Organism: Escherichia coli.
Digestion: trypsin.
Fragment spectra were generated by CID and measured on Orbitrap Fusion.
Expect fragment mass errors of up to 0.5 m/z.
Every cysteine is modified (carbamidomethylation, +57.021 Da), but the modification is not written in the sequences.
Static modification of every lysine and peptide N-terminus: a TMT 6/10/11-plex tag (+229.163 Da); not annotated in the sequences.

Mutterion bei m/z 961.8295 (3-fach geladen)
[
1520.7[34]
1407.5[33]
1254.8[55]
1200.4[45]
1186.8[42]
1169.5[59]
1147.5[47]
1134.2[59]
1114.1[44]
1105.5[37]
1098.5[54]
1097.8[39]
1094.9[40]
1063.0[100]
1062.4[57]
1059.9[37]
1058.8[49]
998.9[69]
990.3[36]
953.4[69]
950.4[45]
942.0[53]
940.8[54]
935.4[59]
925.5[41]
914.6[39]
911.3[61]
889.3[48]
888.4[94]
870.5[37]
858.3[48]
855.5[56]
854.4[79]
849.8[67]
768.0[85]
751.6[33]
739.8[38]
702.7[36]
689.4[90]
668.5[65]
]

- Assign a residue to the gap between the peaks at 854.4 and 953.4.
  Spacing 99.0 -> valine (V), residue mass 99.1.

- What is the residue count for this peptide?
  The peptide has 21 residues.

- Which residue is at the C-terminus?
  Lysine (K)

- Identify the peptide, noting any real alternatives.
  YCDSVVCHINGYQGIQAALEK, 99%

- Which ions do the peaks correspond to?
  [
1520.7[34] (y12)
1407.5[33] (?)
1254.8[55] (b20^2)
1200.4[45] (?)
1186.8[42] (y9)
1169.5[59] (?)
1147.5[47] (?)
1134.2[59] (?)
1114.1[44] (?)
1105.5[37] (?)
1098.5[54] (b17^2)
1097.8[39] (?)
1094.9[40] (?)
1063.0[100] (b16^2)
1062.4[57] (?)
1059.9[37] (y8 13C)
1058.8[49] (y8)
998.9[69] (b15^2)
990.3[36] (?)
953.4[69] (b6)
950.4[45] (?)
942.0[53] (?)
940.8[54] (?)
935.4[59] (?)
925.5[41] (?)
914.6[39] (?)
911.3[61] (?)
889.3[48] (y6 13C)
888.4[94] (y6)
870.5[37] (?)
858.3[48] (?)
855.5[56] (?)
854.4[79] (b5)
849.8[67] (b12^2)
768.0[85] (b11^2)
751.6[33] (?)
739.8[38] (b10^2 or y18^3)
702.7[36] (?)
689.4[90] (y4)
668.5[65] (?)
]

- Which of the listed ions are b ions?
  b5, b6, b11, b12, b15, b16, b17 and b20.

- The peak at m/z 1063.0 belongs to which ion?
  m/z 1063.0: b16^2, the first 16 residues (YCDSVVCHINGYQGIQ), charge 2+.